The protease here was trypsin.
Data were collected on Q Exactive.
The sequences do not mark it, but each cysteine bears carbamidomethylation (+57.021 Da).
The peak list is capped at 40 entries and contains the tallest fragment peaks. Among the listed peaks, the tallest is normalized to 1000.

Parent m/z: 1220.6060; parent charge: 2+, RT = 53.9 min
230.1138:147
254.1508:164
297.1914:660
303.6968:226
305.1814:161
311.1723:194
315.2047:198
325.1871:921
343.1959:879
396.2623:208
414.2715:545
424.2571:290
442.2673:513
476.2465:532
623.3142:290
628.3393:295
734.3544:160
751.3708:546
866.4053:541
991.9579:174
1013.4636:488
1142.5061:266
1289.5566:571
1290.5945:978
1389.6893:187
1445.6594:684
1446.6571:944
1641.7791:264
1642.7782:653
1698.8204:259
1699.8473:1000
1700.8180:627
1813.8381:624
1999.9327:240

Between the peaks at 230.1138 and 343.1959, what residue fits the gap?
The distance between the peaks is 113.0821, which fits the residue mass of leucine or isoleucine (L/I), 113.0841.

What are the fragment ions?
305.1814 = y3 +GTK, 476.2465 = y5 +GN, 623.3142 = y6 +F, 751.3708 = y7 +Q, 866.4053 = y8 +D, 1013.4636 = y9 +F, 1142.5061 = y10 +E, 1289.5566 = y11 +F, 1445.6594 = y13 +GV, 1641.7791 = y15 +PV, 1698.8204 = y16 +G, 230.1138 = b3 +AGT, 343.1959 = b4 +I, 442.2673 = b5 +V, 628.3393 = b6 +W, 734.3544 = y7-NH3, 325.1871 = b4-H2O, 424.2571 = b5-H2O, 414.2715 = a5, 254.1508 = internal GPV, 311.1723 = internal GPVG, 1446.6571 = y13 isotope

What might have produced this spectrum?
AGTIVWNGPVGVFEFDQFGNGTK
Match probability: 0.99

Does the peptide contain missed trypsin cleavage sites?
None were missed.

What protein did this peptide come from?
Phosphoglycerate kinase (pgk, A0ABN5CP09, Burkholderia cepacia), residues 313 to 335; number of other genes with the same peptide: 1.

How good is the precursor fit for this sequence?
Referenced to the computed m/z of 1220.6002, the error is +4.7 ppm.